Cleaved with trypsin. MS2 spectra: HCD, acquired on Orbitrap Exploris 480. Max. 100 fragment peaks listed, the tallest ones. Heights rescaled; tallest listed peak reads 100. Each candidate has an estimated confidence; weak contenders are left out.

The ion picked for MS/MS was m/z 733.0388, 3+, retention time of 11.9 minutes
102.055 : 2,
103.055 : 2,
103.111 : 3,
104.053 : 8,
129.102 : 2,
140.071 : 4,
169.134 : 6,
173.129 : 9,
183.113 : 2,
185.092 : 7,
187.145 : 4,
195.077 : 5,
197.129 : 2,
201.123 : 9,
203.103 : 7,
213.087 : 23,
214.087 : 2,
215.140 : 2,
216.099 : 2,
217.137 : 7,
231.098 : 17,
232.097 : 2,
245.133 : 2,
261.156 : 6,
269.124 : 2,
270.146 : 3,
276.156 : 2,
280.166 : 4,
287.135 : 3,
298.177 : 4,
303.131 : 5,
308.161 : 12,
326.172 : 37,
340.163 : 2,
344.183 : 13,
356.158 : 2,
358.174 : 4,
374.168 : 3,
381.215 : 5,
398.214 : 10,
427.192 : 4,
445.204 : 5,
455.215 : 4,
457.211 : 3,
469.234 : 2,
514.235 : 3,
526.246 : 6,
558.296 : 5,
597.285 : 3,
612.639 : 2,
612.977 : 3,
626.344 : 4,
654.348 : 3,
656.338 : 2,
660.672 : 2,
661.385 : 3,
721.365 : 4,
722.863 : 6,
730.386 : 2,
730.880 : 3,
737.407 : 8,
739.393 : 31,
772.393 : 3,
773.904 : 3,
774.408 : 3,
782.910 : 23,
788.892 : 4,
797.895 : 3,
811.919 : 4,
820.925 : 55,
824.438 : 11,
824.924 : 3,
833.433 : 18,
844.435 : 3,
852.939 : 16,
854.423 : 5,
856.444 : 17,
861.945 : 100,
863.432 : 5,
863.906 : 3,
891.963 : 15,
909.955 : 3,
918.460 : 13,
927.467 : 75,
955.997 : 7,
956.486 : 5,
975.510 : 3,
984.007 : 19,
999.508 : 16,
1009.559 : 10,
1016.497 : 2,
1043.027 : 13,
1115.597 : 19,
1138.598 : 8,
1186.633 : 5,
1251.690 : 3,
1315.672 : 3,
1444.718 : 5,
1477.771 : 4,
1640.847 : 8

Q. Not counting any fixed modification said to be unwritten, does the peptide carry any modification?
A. The answer is no.

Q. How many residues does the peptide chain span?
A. 20 amino acid residues.

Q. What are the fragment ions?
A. 261.156 is y2; 398.214 is y3; 737.407 is y6; 824.438 is y7; 1009.559 is y9; 1138.598 is y10; 1251.690 is y11; 626.344 is y11++; 1477.771 is y13; 739.393 is y13++; 782.910 is y14++; 833.433 is y15++; 861.945 is y16++; 927.467 is y17++; 984.007 is y18++; 656.338 is y18+++; 231.098 is b2; 344.183 is b3; 129.102 is y1-H2O; 730.386 is y13-H2O++; 730.880 is y13-NH3++; 773.904 is y14-H2O++; 824.924 is y15-NH3++; 852.939 is y16-H2O++; 918.460 is y17-H2O++; 213.087 is b2-H2O; 326.172 is b3-H2O; 457.211 is b4-H2O; 514.235 is b5-H2O; 102.055 is a1; 203.103 is a2; 185.092 is internal SP; 187.145 is internal TI-CO; 197.129 is internal TI-H2O; 215.140 is internal TI; 217.137 is internal IM-CO; 245.133 is internal IM; 654.348 is internal PEIEGK; 104.053 is imm. M; 774.408 is y14-H2O++ isotope

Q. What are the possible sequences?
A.
#1 ETIMGTSPEIEGKSPNKHNK (confidence 0.99)